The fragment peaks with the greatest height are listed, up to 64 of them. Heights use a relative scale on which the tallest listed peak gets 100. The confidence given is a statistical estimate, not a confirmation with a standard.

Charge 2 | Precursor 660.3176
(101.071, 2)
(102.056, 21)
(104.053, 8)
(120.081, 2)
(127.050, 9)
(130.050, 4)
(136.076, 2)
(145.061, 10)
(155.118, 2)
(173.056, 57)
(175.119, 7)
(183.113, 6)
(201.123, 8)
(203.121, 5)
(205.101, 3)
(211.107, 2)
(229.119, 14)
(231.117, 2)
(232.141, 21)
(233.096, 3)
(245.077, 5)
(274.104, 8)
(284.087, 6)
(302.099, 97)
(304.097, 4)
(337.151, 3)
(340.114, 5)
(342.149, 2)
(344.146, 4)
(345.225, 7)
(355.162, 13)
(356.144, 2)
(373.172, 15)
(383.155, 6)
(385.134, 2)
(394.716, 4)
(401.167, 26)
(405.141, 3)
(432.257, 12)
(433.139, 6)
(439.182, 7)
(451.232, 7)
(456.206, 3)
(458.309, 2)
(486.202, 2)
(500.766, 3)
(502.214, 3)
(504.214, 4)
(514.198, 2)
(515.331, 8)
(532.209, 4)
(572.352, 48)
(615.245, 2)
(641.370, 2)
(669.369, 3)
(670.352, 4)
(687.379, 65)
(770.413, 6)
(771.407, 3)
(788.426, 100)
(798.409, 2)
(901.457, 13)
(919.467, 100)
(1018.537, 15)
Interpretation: GDEVMTN[Deamidated]GGLIGR, about even
Marked peaks: 788.426 y8, 919.467 y9, 302.099 b3, 687.379 y7, 173.056 b2, 572.352 y6, 401.167 b4, 232.141 y2, 102.056 immonium E, 373.172 a4, 1018.537 y10, 229.119 int(EV), 901.457 y9-18, 145.061 a2, 515.331 y5, 274.104 a3, 104.053 immonium M, 201.123 int(EV-28), 345.225 y3, 451.232 y9-18(2+), 175.119 y1, 770.413 y8-18, 284.087 b3-18, 383.155 b4-18, 203.121 int(VM-28), 245.077 int(DE), 532.209 b5, 670.352 y7-17, 344.146 int(DEV), 504.214 a5, 394.716 y8(2+), 500.766 y10-18(2+), 233.096 int(MT), 771.407 y8-17, 405.141 int(MTN[Deamidated]G), 205.101 int(MT-28), 231.117 int(VM), 458.309 y4, 615.245 b6-18, 211.107 int(EV-18), 514.198 b5-18

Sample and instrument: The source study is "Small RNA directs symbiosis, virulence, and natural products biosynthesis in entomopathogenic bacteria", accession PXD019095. Origin (species): Photorhabdus laumondii. The proteins were cleaved with trypsin. The instrument was Q Exactive.